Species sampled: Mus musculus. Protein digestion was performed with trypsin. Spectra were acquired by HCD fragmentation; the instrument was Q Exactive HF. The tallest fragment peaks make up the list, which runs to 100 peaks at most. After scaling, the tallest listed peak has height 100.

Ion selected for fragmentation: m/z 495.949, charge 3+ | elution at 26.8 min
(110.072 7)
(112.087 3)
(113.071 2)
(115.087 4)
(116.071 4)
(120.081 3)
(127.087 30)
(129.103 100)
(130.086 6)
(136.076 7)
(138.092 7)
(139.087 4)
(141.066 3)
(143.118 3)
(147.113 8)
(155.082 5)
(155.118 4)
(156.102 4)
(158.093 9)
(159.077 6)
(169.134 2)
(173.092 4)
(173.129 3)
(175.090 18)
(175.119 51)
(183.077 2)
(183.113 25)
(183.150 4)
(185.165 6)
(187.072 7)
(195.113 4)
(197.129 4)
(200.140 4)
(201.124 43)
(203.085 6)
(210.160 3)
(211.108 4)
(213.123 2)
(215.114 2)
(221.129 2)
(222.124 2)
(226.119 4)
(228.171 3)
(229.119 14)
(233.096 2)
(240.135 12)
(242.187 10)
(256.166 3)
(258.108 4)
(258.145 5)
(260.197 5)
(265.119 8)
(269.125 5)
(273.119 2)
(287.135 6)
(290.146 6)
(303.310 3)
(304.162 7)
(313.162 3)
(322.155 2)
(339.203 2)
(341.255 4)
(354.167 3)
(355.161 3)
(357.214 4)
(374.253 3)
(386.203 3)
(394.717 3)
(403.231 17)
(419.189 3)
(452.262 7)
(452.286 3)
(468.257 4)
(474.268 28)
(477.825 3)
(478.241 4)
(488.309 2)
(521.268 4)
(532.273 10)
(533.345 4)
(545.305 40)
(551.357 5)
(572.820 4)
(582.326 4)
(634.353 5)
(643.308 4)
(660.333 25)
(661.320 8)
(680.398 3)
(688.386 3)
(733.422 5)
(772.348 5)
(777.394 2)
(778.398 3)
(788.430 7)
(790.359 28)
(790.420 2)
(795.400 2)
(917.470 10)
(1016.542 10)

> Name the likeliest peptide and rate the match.
* EVLKVEKDAAVER (99%)

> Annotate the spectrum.
112.09 [R-NH3 immonium], 158.09 [y1-NH3], 175.12 [y1], 201.12 [a2], 211.11 [b2-H2O], 229.12 [b2], 258.11 [internal DAA], 287.14 [y2-NH3], 304.16 [y2], 322.16 [y6-NH3^2], 339.20 [internal KVE-H2O], 341.26 [internal VLK], 357.21 [internal KVE], 386.20 [y3-NH3], 394.72 [y7^2], 403.23 [y3], 452.29 [b4-H2O], 474.27 [y4], 545.31 [y5], 551.36 [b5-H2O], 572.82 [y10^2], 643.31 [y6-NH3], 660.33 [y6], 680.40 [b6-H2O], 788.43 [y7], 917.47 [y8], 1016.54 [y9]
Probably co-isolated: AMEELEDR (2+), giving 203.09 [b2], 290.15 [y2], 419.19 [y3], 532.27 [y4], 661.32 [y5], 790.36 [y6]